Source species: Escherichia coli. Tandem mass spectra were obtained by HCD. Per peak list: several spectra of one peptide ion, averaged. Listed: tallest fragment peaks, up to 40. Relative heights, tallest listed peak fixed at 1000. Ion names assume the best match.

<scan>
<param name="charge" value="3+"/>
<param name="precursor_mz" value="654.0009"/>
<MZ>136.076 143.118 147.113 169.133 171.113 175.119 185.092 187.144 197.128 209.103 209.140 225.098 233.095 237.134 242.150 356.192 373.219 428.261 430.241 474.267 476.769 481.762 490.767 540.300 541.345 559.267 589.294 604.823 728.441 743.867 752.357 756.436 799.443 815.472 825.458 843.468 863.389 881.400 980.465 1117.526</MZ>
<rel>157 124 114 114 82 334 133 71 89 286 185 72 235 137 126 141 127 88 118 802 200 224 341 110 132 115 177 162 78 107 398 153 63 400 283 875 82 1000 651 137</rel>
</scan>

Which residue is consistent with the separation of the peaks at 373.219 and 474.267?
The peaks are 101.048 apart, matching threonine (T) with residue mass 101.048.

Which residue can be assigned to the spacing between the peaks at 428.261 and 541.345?
It works out to 113.084, which fits leucine or isoleucine (L/I) (residue mass 113.084).

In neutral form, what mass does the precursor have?
A neutral mass of 1958.981 Da follows from (m/z − 1.00728) × 3.

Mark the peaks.
175.12,y1+ +R
373.22,y3+ +PT
474.27,y4+ +T
589.29,y5+ +D
752.36,y6+ +Y
881.40,y7+ +E
980.47,y8+ +V
1117.53,y9+ +H
559.27,y9++
428.26,b4+
541.35,b5+ +I
756.44,b7+ +NT
843.47,b8+ +S
490.77,b9++ +H
540.30,b10++ +V
604.82,b11++ +E
743.87,b13++ +YD
356.19,y3-NH3+
863.39,y7-H2O+
825.46,b8-H2O+
481.76,b9-H2O++
728.44,a7+
815.47,a8+
143.12,GI-CO internal
171.11,GI internal
209.14,HV-CO internal
225.10,SH internal
237.13,HV internal
136.08,Y immonium

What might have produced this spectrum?
#1 RGITINTSHVEYDTPTR (near certain, 99%)

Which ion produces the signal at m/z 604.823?
The peak at m/z 604.823 is the ion b11++, which here means the first 11 residues (RGITINTSHVE), charge 2+.